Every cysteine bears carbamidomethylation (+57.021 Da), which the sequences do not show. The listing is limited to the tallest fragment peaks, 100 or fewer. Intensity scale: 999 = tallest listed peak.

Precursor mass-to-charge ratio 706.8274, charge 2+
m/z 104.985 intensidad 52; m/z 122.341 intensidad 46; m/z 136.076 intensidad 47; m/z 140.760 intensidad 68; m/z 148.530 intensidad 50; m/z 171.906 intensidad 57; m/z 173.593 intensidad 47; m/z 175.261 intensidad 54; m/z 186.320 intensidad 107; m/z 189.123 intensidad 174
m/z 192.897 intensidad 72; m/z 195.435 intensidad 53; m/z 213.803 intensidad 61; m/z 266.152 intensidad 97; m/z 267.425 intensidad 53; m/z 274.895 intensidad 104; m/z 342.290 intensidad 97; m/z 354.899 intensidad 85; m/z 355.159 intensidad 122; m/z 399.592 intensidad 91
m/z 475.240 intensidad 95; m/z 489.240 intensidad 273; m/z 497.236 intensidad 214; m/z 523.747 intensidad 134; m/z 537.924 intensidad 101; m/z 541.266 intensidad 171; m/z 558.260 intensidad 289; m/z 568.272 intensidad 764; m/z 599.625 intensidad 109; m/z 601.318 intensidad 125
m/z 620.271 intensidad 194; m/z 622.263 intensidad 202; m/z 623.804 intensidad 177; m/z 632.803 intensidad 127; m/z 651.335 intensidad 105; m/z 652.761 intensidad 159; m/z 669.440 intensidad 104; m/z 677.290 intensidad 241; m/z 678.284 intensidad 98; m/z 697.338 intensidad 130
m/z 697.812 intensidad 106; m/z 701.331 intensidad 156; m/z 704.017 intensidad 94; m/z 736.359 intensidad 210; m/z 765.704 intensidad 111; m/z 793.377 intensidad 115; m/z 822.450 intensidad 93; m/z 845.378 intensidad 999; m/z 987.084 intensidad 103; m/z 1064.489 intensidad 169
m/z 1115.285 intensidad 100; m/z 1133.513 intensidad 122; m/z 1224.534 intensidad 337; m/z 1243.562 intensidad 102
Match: APAADAAPAGPSSCLG, probability 0.90
Mods: only the fixed ones; Molecular formula: C58H93N17O22S; Stretches of unproven order: A1-A6, P8-A9, P11-S13, L15-G16
Assigned peaks: y2 189.123, internal PAAD 355.159, b6 497.236, b7 568.272, y6 620.271, y7 677.290, p-H2O++ 697.812, b9 736.359, b10 793.377, y9 845.378, b13 1064.489, b14 1224.534

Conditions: Experimental condition: run type: standard. How were the ions fragmented? By HCD. Source: synthetic peptides.